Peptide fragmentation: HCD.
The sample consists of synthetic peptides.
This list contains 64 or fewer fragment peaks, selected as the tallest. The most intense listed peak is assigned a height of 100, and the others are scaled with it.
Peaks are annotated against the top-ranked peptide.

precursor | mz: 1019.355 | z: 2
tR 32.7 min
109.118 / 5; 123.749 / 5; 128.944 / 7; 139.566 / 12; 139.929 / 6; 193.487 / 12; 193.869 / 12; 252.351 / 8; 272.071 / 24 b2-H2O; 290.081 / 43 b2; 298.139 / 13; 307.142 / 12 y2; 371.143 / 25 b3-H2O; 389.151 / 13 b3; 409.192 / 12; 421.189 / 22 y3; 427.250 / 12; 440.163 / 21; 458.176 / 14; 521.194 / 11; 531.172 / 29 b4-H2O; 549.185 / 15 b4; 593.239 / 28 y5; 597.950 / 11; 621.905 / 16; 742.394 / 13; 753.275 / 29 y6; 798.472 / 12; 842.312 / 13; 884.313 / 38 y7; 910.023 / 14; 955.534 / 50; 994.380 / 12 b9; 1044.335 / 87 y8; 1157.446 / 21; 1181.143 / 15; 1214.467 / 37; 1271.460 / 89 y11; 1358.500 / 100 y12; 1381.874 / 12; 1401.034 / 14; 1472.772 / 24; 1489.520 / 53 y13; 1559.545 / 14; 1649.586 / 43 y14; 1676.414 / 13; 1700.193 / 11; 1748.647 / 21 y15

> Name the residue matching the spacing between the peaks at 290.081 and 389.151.
The two peaks differ by 99.070; this matches valine (V), residue mass 99.068.

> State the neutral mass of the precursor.
Neutral mass: 2036.695 Da; formula: (m/z − 1.00728) × 2.

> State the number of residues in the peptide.
17 residues long.

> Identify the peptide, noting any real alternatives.
EC[+57.0215]VC[+57.0215]MSGGIC[+57.0215]MC[+57.0215]GDNC[+57.0215]K
Estimated confidence: 0.99

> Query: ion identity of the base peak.
m/z: 1358.500 | Ion: y12 | Description: the last 12 residues (SGGICMCGDNCK), charge 1+

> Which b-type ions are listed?
b2, b3, b4 and b9.